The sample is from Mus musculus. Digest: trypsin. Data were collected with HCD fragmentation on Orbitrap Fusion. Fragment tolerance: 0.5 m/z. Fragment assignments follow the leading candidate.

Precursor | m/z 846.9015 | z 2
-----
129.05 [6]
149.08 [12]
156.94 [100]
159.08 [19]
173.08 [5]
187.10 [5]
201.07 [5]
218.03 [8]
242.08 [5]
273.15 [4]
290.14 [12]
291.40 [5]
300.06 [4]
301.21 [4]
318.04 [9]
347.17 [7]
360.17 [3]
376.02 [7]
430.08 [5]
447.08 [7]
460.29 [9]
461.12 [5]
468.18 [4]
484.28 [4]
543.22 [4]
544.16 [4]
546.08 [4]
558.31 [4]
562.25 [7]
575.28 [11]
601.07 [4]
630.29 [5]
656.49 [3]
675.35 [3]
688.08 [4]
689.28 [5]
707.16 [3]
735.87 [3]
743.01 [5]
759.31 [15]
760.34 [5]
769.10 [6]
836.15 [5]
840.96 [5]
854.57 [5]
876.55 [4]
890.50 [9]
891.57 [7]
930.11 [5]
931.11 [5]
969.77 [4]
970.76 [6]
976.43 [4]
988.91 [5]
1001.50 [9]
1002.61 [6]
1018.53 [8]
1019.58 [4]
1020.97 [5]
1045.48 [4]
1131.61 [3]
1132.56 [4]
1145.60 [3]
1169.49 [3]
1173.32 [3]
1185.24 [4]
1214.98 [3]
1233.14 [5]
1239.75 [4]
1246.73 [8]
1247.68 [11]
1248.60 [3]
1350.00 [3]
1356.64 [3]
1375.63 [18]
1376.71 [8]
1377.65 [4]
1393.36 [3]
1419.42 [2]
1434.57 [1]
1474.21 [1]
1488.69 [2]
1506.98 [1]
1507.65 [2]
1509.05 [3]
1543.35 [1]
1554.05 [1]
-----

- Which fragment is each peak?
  {"y1-H2O": 129.05, "a2": 290.14, "b2-H2O": 300.06, "b2": 318.04, "y3": 347.17, "b3": 447.08, "y4": 460.29, "y5-NH3": 558.31, "b4": 562.25, "y5": 575.28, "b5": 675.35, "y7": 759.31, "y7 iso1": 760.34, "y8": 890.50, "y9-NH3": 1001.50, "y9-NH3 iso1": 1002.61, "y9": 1018.53, "y9 iso1": 1019.58, "y10": 1131.61, "y11": 1246.73, "y12": 1375.63, "y12 iso1": 1376.71, "y13-H2O": 1488.69}

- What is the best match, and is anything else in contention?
    WMEDIQMAIDLAEK, probability 0.98